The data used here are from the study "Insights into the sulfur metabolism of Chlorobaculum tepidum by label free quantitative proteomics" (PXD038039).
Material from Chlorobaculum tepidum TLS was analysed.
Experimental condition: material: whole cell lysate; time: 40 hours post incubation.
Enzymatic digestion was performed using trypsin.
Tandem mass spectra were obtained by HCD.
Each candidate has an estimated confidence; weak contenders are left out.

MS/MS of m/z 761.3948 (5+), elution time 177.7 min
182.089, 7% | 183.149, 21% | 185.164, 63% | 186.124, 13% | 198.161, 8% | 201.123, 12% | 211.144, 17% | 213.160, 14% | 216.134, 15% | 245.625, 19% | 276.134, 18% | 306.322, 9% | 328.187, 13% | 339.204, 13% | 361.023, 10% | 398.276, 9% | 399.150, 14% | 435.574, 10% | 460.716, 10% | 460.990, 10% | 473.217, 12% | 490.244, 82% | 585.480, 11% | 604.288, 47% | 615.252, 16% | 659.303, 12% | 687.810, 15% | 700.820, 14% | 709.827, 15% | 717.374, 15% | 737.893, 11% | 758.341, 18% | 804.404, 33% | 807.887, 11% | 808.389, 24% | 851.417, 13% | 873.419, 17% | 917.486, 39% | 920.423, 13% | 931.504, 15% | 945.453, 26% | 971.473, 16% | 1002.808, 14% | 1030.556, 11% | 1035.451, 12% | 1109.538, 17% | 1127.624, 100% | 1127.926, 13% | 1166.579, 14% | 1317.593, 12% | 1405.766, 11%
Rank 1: VIDPGEDLHRDPWNTPVFQIMSKPIISINPSMR (strong, 90%)
Mods: none | Chemical formula: C170H268N46O49S2 | Theoretical neutral mass: 3801.9335 Da | Error: +1.1 ppm | Bonds covered: 10 of 32 | From protein: CBS domain protein (CT2044, Q8KAV7) | Position in protein: 67-99 | Precursor neutral mass: 3801.938 Da | Order not shown by the fragments: V1-I2, P4-T15, P16-V17, F18-K23, P24-I25, P30-R33
Ion assignments: 1127.624 (y10), 490.244 (y4), 185.164 (a2), 604.288 (y5), 917.486 (y8), 804.404 (y7), 183.149 (int(PI-CO)), 245.625 (y4++), 276.134 (int(FQ)), 873.419 (b15++), 211.144 (int(PI)), 971.473 (b17++), 717.374 (y6), 216.134 (int(SK)), 931.504 (y16++), 399.150 (int(DPGE)), 213.160 (b2), 328.187 (b3), 473.217 (y4-NH3), 201.123 (int(IS))